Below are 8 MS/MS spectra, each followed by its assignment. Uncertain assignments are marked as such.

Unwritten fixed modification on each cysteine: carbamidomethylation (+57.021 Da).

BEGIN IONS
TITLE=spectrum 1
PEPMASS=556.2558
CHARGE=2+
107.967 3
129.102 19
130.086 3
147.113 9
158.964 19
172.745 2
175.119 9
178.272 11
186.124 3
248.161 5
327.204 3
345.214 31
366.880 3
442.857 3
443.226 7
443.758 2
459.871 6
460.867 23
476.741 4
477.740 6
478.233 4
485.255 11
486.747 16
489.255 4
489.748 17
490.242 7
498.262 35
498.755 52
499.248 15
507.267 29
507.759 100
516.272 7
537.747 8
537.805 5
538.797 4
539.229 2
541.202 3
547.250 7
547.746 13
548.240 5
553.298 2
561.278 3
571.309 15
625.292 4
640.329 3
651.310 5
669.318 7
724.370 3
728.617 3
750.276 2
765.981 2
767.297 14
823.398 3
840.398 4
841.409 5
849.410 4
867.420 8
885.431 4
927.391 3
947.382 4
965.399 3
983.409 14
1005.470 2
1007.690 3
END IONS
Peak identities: 147.113 y1 | 248.161 y2 | 345.214 y3 | 571.309 y5 | 983.409 y9 | 186.124 b2 | 541.202 b5 | 767.297 b7 | 965.399 b9 | 129.102 y1-H2O | 130.086 y1-NH3 | 327.204 y3-H2O | 553.298 y5-H2O | 640.329 y6-H3PO4 | 885.431 y9-H3PO4 | 443.226 b5-H3PO4 | 669.318 b7-H3PO4 | 750.276 b7-NH3 | 867.420 b9-H3PO4 | 947.382 b9-H2O | 507.267 prec-H3PO4²⁺ | 547.250 prec-H2O²⁺ | 547.746 prec-NH3²⁺ | 548.240 prec-NH3²⁺ isotope
Ranked matches:
1) KGSTS(+79.97)PEPTK, 0.85
2) KGS(+79.97)TSPEPTK, 0.10
3) KGST(+79.97)SPEPTK, 0.05

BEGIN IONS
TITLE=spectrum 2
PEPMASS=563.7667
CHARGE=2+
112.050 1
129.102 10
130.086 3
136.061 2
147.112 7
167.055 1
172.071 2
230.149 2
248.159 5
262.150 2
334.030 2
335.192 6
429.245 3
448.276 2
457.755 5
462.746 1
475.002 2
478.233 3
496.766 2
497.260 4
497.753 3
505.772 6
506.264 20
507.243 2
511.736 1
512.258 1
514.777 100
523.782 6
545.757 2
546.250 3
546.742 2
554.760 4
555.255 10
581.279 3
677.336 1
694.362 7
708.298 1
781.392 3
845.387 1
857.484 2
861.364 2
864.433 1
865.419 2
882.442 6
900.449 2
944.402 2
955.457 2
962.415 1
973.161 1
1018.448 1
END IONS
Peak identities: 147.112 y1 | 248.159 y2 | 335.192 y3 | 448.276 y4 | 955.457 y8 | 478.233 y8²⁺ | 172.071 b2 | 512.258 b5 | 129.102 y1-H2O | 130.086 y1-NH3 | 230.149 y2-H2O | 857.484 y8-H3PO4 | 429.245 y8-H3PO4²⁺ | 457.755 y9-H3PO4²⁺ | 581.279 b6-H3PO4 | 694.362 b7-H3PO4 | 781.392 b8-H3PO4 | 861.364 b8-H2O | 882.442 b9-H3PO4 | 962.415 b9-H2O | 514.777 prec-H3PO4²⁺ | 554.760 prec-H2O²⁺ | 555.255 prec-NH3²⁺ | 708.298 internal PSRS(+79.97)IS
Ranked matches:
1) NGPSRS(+79.97)ISTK, 0.85
2) NGPS(+79.97)RSISTK, 0.10

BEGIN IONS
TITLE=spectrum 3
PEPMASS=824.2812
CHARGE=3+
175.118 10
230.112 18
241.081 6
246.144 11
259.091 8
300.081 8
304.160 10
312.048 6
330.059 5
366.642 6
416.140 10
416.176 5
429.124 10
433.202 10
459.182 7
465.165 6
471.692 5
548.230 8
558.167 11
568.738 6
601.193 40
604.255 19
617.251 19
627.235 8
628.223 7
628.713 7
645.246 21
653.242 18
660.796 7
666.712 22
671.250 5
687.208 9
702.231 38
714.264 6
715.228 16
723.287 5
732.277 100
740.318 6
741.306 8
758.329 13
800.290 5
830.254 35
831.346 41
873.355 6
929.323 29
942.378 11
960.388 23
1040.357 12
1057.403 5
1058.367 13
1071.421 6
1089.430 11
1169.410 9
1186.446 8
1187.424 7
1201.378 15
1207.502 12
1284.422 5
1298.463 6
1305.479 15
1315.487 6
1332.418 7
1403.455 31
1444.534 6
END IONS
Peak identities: 175.118 y1 | 304.160 y2 | 433.202 y3 | 548.230 y4 | 715.228 y5 | 830.254 y6 | 929.323 y7 | 465.165 y7²⁺ | 1058.367 y8 | 230.112 b2 | 459.182 b4 | 645.246 b6 | 758.329 b7 | 873.355 b8 | 1040.357 b9 | 1284.422 b11 | 416.176 y3-NH3 | 617.251 y5-H3PO4 | 732.277 y6-H3PO4 | 366.642 y6-H3PO4²⁺ | 831.346 y7-H3PO4 | 960.388 y8-H3PO4 | 1089.430 y9-H3PO4 | 627.235 b6-H2O | 628.223 b6-NH3 | 740.318 b7-H2O | 741.306 b7-NH3 | 942.378 b9-H3PO4 | 1057.403 b10-H3PO4 | 1186.446 b11-H3PO4 | 1315.487 b12-H3PO4 | 1444.534 b13-H3PO4 | 241.081 internal EE-H2O | 259.091 internal EE | 416.140 internal NDGE
Ranked matches:
1) TQNDGEIDS(+79.97)DEEEVDS(+79.97)DEER, 0.99

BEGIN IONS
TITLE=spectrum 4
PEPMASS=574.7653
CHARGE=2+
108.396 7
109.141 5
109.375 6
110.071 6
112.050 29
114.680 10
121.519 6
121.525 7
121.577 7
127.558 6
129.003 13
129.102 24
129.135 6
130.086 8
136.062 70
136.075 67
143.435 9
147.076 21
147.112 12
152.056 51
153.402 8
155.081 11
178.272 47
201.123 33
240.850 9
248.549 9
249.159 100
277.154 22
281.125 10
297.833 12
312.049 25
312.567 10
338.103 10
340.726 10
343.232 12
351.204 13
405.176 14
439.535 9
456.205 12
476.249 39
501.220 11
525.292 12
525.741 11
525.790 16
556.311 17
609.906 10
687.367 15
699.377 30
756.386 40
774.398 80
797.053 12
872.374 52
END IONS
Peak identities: none made
Ranked matches: not identified

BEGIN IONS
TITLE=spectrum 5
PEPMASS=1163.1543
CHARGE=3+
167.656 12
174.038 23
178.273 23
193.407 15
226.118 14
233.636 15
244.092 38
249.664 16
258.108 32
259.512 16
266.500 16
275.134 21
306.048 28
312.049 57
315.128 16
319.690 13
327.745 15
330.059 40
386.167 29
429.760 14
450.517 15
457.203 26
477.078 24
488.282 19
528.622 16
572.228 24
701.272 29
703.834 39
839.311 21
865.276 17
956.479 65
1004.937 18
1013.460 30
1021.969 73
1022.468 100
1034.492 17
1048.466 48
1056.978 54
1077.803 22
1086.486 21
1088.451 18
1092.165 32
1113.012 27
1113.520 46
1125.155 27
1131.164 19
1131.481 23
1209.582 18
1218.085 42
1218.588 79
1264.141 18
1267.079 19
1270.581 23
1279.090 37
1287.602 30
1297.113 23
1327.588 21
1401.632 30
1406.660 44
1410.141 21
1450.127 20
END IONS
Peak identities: none made
Ranked matches: unknown

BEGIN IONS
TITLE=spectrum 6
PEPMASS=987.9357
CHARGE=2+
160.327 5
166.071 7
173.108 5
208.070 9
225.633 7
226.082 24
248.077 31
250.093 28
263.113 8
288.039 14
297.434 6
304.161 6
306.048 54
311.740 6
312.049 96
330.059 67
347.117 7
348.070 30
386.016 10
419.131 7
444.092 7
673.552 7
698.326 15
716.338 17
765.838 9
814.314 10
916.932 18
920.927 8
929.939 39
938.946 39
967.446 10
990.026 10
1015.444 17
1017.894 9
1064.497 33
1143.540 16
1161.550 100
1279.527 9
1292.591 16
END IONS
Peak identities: none made
Ranked matches: unassigned

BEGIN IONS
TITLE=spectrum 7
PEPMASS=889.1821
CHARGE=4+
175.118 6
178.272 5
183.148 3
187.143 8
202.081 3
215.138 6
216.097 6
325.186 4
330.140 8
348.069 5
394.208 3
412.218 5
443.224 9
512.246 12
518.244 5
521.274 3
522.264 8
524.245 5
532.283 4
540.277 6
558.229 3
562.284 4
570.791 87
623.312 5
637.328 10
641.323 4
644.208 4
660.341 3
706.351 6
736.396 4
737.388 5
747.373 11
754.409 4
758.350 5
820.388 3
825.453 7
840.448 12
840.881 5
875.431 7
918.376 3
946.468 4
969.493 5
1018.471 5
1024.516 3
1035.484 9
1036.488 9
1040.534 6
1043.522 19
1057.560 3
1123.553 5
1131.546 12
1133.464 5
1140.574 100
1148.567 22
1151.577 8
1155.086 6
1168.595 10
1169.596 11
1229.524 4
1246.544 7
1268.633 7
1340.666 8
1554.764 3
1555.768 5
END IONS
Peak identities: 175.118 y1 | 532.283 y4 | 660.341 y5 | 747.373 y6 | 875.431 y7 | 946.468 y8 | 1043.522 y9 | 522.264 y9²⁺ | 1140.574 y10 | 570.791 y10²⁺ | 1268.633 y11 | 1554.764 y14 | 202.081 b2 | 330.140 b3 | 443.224 b4 | 918.376 b8 | 1133.464 b10 | 1246.544 b11 | 1123.553 y10-NH3 | 512.246 b5-H3PO4 | 706.351 b7-H3PO4 | 820.388 b8-H3PO4 | 1035.484 b10-H3PO4 | 1148.567 b11-H3PO4 | 1229.524 b11-NH3 | 187.143 internal TL-CO | 215.138 internal TL | 216.097 internal SQ | 325.186 internal PIN | 394.208 internal AQPP | 412.218 internal PINS | 524.245 internal PPNSQ | 540.277 internal PNSQI | 637.328 internal PPNSQI | 641.323 internal PINSQT | 1036.488 b10-H3PO4 isotope | 1555.768 y14 isotope
Ranked matches:
1) NSQIS(+79.97)PPNSQIPINSQTLSQAQPPAQSQTQQR, 0.98

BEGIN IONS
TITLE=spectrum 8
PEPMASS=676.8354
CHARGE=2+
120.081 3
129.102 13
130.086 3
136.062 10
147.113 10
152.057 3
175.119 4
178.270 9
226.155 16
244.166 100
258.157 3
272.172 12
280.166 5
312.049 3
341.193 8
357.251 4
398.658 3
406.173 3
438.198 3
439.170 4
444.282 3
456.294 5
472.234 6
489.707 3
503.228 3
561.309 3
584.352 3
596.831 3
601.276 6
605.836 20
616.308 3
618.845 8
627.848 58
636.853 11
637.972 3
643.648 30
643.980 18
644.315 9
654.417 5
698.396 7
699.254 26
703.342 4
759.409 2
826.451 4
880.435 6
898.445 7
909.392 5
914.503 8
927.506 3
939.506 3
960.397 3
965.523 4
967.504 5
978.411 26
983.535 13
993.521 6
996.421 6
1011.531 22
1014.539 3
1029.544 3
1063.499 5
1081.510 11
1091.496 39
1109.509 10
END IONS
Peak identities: 147.113 y1 | 244.166 y2 | 357.251 y3 | 444.282 y4 | 654.417 y6 | 914.503 y8 | 258.157 b2 | 439.170 b3 | 699.254 b5 | 398.658 b6²⁺ | 909.392 b7 | 996.421 b8 | 1109.509 b9 | 129.102 y1-H2O | 130.086 y1-NH3 | 226.155 y2-H2O | 341.193 b3-H3PO4 | 472.234 b4-H3PO4 | 601.276 b5-H3PO4 | 898.445 b8-H3PO4 | 978.411 b8-H2O | 489.707 b8-H2O²⁺ | 1011.531 b9-H3PO4 | 1091.496 b9-H2O | 1081.510 a9 | 627.848 prec-H3PO4²⁺
Ranked matches:
1) RTT(+79.97)MEPLSIPK, 0.85
2) RT(+79.97)TMEPLSIPK, 0.10

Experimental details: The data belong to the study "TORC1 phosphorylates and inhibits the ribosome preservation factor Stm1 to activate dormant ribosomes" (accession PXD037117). The study's record names Saccharomyces cerevisiae and Homo sapiens. Instrument = Orbitrap Fusion Lumos.